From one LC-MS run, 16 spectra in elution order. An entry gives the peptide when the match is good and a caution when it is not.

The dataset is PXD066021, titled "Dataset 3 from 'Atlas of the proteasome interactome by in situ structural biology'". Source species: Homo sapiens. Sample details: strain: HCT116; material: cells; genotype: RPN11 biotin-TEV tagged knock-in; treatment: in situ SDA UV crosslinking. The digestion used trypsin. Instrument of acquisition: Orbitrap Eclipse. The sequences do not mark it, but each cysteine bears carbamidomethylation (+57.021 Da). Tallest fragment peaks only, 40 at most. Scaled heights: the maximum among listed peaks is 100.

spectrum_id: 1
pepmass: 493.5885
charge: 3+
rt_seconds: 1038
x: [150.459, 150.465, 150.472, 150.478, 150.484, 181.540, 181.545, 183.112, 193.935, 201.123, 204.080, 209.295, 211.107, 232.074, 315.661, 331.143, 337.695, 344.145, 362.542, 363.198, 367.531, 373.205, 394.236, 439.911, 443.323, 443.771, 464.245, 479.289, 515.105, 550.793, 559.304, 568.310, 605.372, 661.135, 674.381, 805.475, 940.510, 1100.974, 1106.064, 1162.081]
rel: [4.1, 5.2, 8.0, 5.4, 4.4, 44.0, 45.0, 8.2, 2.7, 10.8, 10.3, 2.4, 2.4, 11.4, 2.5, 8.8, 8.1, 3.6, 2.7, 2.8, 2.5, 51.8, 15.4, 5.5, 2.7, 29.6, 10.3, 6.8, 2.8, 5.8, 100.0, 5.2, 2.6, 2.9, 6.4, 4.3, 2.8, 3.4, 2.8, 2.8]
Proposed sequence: unknown

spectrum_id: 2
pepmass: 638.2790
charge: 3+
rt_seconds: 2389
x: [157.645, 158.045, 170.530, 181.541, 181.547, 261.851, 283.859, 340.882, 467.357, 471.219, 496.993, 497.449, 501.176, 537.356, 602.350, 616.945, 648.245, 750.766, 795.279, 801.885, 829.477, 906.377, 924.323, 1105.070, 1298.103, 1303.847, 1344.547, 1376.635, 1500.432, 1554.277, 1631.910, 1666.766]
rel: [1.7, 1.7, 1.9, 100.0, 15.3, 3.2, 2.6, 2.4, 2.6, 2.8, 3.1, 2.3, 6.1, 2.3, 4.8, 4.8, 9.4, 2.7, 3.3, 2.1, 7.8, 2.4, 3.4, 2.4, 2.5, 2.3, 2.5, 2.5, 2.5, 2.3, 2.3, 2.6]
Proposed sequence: HM[Oxidation]SEFM[Oxidation]ECNLNELVK, highly likely, 90%
Species: Homo sapiens
What each peak is:
mz,ion
648.245,b5
829.477,y7
501.176,b4
616.945,precursor-CH4SO+++
602.350,y5
924.323,b7
795.279,b6

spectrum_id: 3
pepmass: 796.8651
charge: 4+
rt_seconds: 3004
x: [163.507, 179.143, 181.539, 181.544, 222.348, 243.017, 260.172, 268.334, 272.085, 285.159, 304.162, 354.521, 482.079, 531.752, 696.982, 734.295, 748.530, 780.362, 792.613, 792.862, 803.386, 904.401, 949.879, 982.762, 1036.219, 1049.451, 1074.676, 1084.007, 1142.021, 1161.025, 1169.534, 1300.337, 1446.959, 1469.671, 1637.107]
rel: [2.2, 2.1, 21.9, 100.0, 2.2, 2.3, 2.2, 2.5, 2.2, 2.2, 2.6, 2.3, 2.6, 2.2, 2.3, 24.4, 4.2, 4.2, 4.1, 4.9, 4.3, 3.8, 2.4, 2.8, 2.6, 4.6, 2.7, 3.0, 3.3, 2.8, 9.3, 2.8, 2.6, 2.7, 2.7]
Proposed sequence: LKPLMDVDEEIQNHVM[Oxidation]EENGIGEEDER, less likely, 30%; or LKPLM[Oxidation]DVDEEIQNHVMEENGIGEEDER, less likely, 30%
Localization is not certain.
What each peak is under the best match:
mz,ion
734.295,y6
1169.534,b20++
792.862,precursor-NH3++++ isotope
792.613,precursor-NH3++++
904.401,y8
1084.007,b18++
1161.025,b20-NH3++
304.162,y2

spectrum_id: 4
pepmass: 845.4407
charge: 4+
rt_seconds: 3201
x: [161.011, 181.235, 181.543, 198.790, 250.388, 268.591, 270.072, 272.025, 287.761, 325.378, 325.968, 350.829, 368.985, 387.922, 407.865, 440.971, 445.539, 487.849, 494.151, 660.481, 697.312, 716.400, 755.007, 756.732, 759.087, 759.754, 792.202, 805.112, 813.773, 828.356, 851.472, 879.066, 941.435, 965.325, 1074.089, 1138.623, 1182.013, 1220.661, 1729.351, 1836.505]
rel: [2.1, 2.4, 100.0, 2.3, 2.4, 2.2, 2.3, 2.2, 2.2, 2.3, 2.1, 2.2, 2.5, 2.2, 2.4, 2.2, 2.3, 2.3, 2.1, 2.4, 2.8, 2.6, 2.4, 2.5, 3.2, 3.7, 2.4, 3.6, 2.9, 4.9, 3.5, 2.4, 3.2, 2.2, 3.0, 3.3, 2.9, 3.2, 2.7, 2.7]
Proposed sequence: LPAKDIQTNVYIKHPVSLEQYLMEGSYNK, about even, 60%
What each peak is:
mz,ion
828.356,y7
851.472,b15-NH3++
759.087,b20+++
941.435,y8
1074.089,b19++
697.312,y6
716.400,b19+++

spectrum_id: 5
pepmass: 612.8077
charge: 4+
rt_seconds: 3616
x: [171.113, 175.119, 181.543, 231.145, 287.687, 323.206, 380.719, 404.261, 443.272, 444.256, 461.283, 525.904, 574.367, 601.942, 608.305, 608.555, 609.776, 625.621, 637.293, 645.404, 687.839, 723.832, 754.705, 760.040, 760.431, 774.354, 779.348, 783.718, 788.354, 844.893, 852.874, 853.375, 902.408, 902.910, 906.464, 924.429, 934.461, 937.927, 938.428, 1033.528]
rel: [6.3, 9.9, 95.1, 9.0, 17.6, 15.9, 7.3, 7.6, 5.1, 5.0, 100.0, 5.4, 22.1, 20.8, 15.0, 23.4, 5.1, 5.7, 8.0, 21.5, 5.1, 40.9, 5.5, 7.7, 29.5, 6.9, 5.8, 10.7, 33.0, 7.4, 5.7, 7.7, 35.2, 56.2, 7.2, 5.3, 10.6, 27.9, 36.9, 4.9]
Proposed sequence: unknown

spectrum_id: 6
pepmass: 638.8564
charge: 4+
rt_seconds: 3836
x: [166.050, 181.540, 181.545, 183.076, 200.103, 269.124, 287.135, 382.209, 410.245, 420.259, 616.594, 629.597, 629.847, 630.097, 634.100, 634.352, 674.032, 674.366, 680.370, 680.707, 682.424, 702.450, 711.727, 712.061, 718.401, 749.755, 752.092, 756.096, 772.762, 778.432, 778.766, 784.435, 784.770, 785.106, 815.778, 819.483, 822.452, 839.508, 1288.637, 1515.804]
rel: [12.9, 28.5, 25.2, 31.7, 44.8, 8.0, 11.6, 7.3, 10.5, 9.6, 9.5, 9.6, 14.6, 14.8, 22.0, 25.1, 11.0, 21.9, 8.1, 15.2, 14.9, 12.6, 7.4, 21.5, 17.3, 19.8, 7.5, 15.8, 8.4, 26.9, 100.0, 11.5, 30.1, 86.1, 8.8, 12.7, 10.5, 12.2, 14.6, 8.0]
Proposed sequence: unassigned

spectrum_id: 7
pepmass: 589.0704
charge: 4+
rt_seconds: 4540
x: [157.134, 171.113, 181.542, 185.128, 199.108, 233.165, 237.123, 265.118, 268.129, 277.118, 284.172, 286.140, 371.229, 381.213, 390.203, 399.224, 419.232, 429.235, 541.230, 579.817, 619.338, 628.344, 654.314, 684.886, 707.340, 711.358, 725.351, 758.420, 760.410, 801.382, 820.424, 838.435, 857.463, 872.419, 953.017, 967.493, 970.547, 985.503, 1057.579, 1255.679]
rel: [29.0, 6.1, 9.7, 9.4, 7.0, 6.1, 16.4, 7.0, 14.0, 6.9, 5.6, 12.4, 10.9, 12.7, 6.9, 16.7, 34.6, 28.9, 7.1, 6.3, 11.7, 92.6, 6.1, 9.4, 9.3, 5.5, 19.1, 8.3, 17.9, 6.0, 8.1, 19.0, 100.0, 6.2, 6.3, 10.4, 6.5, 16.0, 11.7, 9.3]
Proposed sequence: AITYFEIFLPTSLPPELHHK, almost certain, 99%
Species: Homo sapiens
What each peak is:
mz,ion
857.463,y7
628.344,y11++
419.232,y11+++
157.134,a2
429.235,y7++
725.351,b6
838.435,b7
760.410,y6
399.224,internal LPTS
237.123,internal TY-CO
985.503,b8
268.129,internal PTS-H2O
286.140,internal PTS
619.338,y11-H2O++
1057.579,y9
967.493,b8-H2O
185.128,b2
684.886,y12++
1255.679,y11
707.340,b6-H2O
758.420,y13++
820.424,b7-H2O
541.230,internal TYFE
199.108,internal PT
265.118,internal TY
277.118,internal FE
390.203,internal FEI
970.547,y8
579.817,y10++
953.017,y16++
171.113,internal PT-CO
284.172,y2
711.358,internal PPELHH

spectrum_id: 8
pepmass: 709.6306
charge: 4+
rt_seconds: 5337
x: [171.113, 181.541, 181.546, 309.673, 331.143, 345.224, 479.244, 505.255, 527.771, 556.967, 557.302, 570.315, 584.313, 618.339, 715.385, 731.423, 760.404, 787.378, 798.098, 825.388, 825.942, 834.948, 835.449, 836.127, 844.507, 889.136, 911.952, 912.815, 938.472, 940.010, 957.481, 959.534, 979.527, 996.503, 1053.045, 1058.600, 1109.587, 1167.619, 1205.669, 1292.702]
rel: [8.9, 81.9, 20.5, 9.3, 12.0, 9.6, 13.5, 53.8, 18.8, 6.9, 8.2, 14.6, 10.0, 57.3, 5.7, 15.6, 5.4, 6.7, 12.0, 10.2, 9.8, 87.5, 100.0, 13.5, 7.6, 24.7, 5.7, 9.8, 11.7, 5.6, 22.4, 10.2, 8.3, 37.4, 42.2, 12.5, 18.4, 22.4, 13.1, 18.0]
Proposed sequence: VACLLERDPIPAAHSFVDLLLCVAR, almost certain, 99%
Species: Homo sapiens
What each peak is:
mz,ion
835.449,y15++ isotope
834.948,y15++
618.339,y5
505.255,y4
1053.045,b19++
996.503,b18++
889.136,y23+++
1167.619,b10
957.481,b8
527.771,b9++
1109.587,b20++
1292.702,y11
731.423,y6
479.244,b8++
1205.669,y10
1058.600,y9
331.143,b3
798.098,y21+++
959.534,y8
584.313,b10++
912.815,y24+++
825.942,y15-H2O++
345.224,y3
309.673,y5++
171.113,b2
557.302,y15+++ isotope
844.507,y7
556.967,y15+++
715.385,y12++
940.010,y17++
760.404,y20+++

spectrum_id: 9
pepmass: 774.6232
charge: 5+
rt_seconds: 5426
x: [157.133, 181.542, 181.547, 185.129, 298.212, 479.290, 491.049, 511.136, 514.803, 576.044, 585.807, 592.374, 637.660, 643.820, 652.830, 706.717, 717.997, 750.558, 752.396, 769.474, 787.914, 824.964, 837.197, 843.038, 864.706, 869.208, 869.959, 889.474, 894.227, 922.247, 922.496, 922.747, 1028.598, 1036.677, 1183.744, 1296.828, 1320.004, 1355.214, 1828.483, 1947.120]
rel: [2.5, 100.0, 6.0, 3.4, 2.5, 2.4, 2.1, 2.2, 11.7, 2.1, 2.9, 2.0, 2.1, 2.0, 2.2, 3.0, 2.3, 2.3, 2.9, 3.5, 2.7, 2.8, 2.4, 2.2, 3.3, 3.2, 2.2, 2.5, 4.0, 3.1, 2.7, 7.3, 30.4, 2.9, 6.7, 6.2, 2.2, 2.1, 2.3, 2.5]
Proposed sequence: none found

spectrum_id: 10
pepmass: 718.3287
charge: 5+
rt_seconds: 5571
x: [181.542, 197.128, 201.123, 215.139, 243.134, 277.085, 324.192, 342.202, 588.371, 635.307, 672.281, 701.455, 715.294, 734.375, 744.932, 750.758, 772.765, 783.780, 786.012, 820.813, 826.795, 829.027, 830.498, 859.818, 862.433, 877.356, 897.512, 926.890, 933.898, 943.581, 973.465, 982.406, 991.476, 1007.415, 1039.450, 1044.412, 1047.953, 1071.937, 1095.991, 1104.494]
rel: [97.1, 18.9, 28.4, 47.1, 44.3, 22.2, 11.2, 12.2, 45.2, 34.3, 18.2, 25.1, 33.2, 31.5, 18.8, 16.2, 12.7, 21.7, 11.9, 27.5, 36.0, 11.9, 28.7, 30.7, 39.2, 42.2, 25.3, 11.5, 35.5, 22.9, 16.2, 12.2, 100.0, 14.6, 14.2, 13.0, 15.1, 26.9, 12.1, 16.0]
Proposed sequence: EIVPYNMAHNAEHEACDLLM[Oxidation]EIEQVDMLEK, highly likely, 90%
Species: Homo sapiens
What each peak is:
mz,ion
991.476,y8
215.139,a2
243.134,b2
862.433,y7
933.898,b16++
635.307,y5
734.375,y6
277.085,internal M[Oxidation]E
197.128,internal VP
973.465,y8-H2O
1104.494,b19++
1047.953,b18++
982.406,b17-H2O++
342.202,b3
1095.991,b19-NH3++
324.192,b3-H2O

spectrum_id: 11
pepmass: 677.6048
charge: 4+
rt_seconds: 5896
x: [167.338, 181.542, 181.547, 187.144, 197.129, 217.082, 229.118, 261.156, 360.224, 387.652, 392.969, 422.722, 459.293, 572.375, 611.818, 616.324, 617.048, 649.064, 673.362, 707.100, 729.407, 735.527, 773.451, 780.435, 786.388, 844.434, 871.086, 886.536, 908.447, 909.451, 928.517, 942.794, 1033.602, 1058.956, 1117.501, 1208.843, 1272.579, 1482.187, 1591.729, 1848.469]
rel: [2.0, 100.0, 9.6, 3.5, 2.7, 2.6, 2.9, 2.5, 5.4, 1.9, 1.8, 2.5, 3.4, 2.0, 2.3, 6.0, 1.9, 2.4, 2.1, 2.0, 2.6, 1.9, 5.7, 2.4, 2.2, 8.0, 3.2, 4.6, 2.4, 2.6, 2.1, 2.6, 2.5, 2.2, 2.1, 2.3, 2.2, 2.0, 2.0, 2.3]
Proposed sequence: RM[Oxidation]AQLLDLSVDESEAFLSNLVVNK, highly likely, 90%
Species: Homo sapiens
What each peak is:
mz,ion
844.434,b7
616.324,b5
773.451,y7
360.224,y3
886.536,y8
459.293,y4
729.407,b6
1033.602,y9
422.722,b7++
261.156,y2
780.435,b7-CH4SO
572.375,y5

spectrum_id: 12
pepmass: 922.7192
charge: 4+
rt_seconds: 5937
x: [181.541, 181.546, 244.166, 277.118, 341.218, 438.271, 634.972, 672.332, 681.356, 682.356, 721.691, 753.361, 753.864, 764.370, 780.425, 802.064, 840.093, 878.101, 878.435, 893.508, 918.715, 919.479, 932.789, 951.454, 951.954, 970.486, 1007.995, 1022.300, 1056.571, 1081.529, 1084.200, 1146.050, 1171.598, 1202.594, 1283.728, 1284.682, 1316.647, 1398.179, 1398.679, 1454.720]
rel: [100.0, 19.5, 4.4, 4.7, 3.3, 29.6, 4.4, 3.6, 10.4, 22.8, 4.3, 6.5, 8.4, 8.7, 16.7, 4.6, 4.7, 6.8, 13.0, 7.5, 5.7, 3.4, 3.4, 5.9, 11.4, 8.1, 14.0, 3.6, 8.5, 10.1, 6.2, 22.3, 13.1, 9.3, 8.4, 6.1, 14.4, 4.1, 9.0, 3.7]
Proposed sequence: TPGRPLSSYGMDSRPPMAIFELLDYIVNEPPPK, highly likely, 90%
Species: Homo sapiens
What each peak is:
mz,ion
438.271,y4
1146.050,b21++
780.425,y7
1316.647,b24++
1007.995,b19++
1171.598,y10
878.435,b24+++ isotope
951.954,b18++ isotope
681.356,y6
1081.529,b20++
1202.594,b22++
1398.679,b25++ isotope
764.370,b21+++
1056.571,y9
753.864,b14++ isotope
893.508,y8
878.101,b24+++
753.361,b14++
1084.200,b29+++
1284.682,y11
951.454,b18++
277.118,internal FE
802.064,b22+++
244.166,y2
1398.179,b25++
1454.720,b26++
672.332,b19+++
341.218,y3

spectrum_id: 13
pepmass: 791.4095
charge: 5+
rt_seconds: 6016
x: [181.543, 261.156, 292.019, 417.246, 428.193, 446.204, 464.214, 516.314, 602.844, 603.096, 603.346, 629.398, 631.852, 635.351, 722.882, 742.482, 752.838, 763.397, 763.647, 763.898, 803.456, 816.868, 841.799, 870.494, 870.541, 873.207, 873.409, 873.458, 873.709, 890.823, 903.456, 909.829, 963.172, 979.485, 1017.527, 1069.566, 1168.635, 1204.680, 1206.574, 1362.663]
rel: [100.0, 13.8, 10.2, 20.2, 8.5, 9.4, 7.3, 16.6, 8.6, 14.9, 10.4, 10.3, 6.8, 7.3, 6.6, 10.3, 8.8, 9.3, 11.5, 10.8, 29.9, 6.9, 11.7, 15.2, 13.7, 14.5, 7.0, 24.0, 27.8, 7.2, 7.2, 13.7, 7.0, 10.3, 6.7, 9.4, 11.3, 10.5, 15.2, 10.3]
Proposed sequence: GTASFPQTIYCGFDPTADSLHVGHLLALLGLFHLQR, about even, 60%
What each peak is:
mz,ion
803.456,y22+++
870.494,y7
909.829,y25+++
841.799,y23+++
1204.680,y22++
446.204,b5-H2O
464.214,b5
903.456,b9
890.823,y24+++
963.172,y26+++
1017.527,y27+++

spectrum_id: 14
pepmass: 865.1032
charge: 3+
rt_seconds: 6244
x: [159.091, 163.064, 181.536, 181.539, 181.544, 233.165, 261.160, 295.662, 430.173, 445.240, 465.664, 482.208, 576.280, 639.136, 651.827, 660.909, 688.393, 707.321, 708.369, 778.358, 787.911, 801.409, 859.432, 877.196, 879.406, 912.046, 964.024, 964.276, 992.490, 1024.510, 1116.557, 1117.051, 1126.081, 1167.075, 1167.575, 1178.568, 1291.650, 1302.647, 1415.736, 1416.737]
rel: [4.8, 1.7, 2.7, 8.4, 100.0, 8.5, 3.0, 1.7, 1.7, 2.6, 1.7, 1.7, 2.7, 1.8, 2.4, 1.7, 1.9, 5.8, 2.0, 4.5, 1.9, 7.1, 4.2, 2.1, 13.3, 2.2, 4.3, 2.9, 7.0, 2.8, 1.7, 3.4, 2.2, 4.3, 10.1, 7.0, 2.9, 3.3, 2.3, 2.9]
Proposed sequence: FLTNAYDIGHAVIWITAMMGGPSK, highly likely, 90%
Species: Homo sapiens
What each peak is:
mz,ion
879.406,y9
1167.575,y22++ isotope
233.165,a2
801.409,b14++
1178.568,y11
992.490,y10
707.321,y7
159.091,immonium W
778.358,y8
1167.075,y22++
859.432,precursor-NH3+++
1117.051,y21++ isotope
1302.647,b12
261.160,b2
1416.737,b13 isotope
1291.650,y12
576.280,y6
445.240,y5
651.827,b12++
1415.736,b13
708.369,b13++
1116.557,y21++

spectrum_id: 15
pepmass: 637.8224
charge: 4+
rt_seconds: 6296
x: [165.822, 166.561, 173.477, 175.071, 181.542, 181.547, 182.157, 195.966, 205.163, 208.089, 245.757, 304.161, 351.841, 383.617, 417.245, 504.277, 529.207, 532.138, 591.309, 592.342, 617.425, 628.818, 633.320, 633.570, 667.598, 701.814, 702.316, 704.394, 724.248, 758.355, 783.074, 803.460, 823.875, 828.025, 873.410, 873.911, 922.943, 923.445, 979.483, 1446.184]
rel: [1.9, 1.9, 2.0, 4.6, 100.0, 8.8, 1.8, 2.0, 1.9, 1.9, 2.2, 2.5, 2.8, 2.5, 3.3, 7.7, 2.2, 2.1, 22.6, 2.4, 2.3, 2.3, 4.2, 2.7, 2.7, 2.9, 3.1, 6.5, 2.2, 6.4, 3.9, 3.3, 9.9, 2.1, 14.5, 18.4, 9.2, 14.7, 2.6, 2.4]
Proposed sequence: DSYLTHCFLQHLMVVLSSLER, highly likely, 90%
Species: Homo sapiens
What each peak is:
mz,ion
591.309,y5
873.911,b14++ isotope
923.445,b15++ isotope
873.410,b14++
823.875,b13++
922.943,b15++
504.277,y4
704.394,y6
758.355,b12++
175.071,a2
633.320,precursor-H2O++++
803.460,y7
417.245,y3
702.316,b11++ isotope
701.814,b11++
633.570,precursor-NH3++++
979.483,b16++
304.161,y2

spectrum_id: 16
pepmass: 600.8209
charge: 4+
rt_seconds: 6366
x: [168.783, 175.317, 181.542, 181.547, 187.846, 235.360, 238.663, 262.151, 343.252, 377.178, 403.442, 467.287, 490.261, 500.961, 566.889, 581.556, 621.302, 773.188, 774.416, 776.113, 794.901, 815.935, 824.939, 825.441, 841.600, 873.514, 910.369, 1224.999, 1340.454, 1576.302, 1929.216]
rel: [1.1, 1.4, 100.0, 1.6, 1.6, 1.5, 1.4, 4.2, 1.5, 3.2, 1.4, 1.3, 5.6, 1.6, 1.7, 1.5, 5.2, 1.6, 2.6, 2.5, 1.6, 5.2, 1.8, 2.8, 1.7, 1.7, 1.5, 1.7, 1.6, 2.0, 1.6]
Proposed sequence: EASTGVLKDLMHGLITLMLDSR, about even, 60%
What each peak is:
mz,ion
490.261,y4
621.302,y5
262.151,y2
377.178,y3
825.441,b16-NH3++
774.416,b15-H2O++
824.939,b16-H2O++